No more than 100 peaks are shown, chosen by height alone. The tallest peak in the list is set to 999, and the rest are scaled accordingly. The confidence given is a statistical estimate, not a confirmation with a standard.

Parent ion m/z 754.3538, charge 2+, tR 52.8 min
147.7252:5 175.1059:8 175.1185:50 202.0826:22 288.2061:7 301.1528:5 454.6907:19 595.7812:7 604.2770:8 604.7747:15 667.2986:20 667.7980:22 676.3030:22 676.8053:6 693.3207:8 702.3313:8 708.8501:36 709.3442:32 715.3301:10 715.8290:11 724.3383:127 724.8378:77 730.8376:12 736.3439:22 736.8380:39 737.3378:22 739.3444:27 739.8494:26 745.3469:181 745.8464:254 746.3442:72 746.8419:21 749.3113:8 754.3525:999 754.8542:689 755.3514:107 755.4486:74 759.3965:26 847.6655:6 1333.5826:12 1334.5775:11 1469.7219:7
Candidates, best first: unassigned

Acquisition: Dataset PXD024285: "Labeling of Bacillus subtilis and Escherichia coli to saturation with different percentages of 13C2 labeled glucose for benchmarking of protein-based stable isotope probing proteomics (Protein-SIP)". Organisms in this study: Escherichia coli and Bacillus subtilis subsp. subtilis 6051-HGW. The sample: strain: K12; material: cells; medium: M9 minimal medium with glucose; treatment: glucose-2-13C labeling; dose: 0% 13C2 glucose (natural abundance). The protease here was trypsin. Tandem mass spectra were obtained on Q Exactive Plus by means of HCD fragmentation.